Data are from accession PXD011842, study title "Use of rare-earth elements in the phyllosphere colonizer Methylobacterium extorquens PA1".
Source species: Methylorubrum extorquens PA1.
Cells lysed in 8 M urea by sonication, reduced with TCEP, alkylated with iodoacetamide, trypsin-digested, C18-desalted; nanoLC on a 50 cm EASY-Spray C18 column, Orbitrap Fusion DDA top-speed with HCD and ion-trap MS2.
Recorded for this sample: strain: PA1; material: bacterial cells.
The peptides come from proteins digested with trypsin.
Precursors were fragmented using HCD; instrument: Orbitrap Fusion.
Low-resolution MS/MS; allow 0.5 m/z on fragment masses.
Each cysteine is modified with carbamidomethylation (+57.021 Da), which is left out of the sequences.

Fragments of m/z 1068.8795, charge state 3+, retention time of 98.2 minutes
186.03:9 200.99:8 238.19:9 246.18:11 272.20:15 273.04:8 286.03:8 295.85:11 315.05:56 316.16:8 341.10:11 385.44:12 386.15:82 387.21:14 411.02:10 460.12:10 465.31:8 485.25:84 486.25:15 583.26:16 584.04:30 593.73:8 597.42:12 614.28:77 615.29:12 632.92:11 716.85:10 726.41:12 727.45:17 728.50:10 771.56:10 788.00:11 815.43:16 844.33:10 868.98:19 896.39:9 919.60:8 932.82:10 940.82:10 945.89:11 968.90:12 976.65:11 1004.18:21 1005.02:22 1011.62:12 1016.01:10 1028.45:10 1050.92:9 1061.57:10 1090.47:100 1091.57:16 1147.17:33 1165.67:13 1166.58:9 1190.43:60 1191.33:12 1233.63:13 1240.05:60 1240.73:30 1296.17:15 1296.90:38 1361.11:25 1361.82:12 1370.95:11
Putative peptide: (+43.01)-AAEAVEIVSIGDAAEIRDSVPGAEFAPHLAR - 85%; alternatively none of these - 15%
Mods: carbamylation on the N-terminus; Chemical formula: C139H222N40O47; Monoisotopic mass: 3203.6211 Da; Intensity explained: 56%; Backbone bonds with an ion: 13 of 30; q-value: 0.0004; Observed mass: 3203.617 Da; Stretches of unproven order: A1-A2, S9-I10, A13-S19, P21-L29, A30-R31
Fragment ions: y21++ = 1090.47, b5 = 485.25, b4 = 386.15, b6 = 614.28, y23++ = 1190.43, y24++ = 1240.05, b3 = 315.05, y19++ = 1004.18, b7 = 727.45, y25++ = 1296.17, b5 13C = 486.25, b4 13C = 387.21, y11 = 1165.67, y9 or b20-H2O++ = 1011.62, b6 13C = 615.29, b15-H2O++ = 726.41, y2 = 246.18, y12++ = 632.92, b7 13C = 728.50, y27+++ = 940.82, y20++ = 1061.57, y11 13C = 1166.58, b2 = 186.03